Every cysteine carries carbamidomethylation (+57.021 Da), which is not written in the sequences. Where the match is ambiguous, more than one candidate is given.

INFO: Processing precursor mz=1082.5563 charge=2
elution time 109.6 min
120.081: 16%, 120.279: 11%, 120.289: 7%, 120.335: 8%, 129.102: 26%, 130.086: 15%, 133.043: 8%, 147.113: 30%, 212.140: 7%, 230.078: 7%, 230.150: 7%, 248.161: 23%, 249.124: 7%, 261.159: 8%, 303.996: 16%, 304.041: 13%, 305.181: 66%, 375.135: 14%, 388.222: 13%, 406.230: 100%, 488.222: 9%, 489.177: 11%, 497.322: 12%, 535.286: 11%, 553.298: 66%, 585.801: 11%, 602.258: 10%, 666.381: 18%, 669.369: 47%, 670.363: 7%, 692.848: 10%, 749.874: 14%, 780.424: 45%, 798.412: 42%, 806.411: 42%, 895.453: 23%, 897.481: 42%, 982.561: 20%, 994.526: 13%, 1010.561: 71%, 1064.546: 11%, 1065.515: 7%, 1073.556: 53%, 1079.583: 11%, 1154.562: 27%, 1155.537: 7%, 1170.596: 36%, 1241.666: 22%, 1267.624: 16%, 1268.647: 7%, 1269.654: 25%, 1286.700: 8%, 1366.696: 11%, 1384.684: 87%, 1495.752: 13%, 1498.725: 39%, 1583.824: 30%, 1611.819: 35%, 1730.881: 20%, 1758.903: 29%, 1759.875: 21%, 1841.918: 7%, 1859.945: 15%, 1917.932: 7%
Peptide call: LLNRGDEVLCVDNLFTGTK (very high, 99%)
Precursor mass error: -0.6 ppm
Share of listed intensity explained: 87%
Cleavages seen: 14 of 18
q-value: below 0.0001
Protein: UDP-glucuronate decarboxylase (uXS, A0AAI8QGB2)
Taxon: Helicobacter cinaedi
Measured neutral mass: 2163.098 Da
Peak labels: imm F = 120.08; y1-H2O = 129.10; y1-NH3 = 130.09; imm C(cam) = 133.04; y1 = 147.11; DN internal = 230.08; y2-H2O = 230.15; y2 = 248.16; FT internal = 249.12; LF internal = 261.16; y3 = 305.18; CVD internal = 375.14; y4-H2O = 388.22; y4 = 406.23; CVDN internal = 489.18; b4 = 497.32; y5-H2O = 535.29; y5 = 553.30; b10(2+) = 585.80; y6 = 666.38; b6 = 669.37; b12(2+) = 692.85; b13(2+) = 749.87; y7 = 780.42; b7 = 798.41; b14(2+) = 806.41; y8 = 895.45; b8 = 897.48; y9 = 994.53; b9 = 1010.56; prec-H2O(2+) = 1073.56; y10 = 1154.56; b10 = 1170.60; a11 = 1241.67; y11 = 1267.62; b11 = 1269.65; y12 = 1366.70; b12 = 1384.68; y13 = 1495.75; b13 = 1498.73; a14 = 1583.82; b14 = 1611.82; a15 = 1730.88; b15 = 1758.90; b16-H2O = 1841.92; b16 = 1859.95

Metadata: Organism(s): Helicobacter cinaedi CCUG 18818 = ATCC BAA-847. Enzymatic digestion was performed using trypsin. MS used: Q Exactive HF.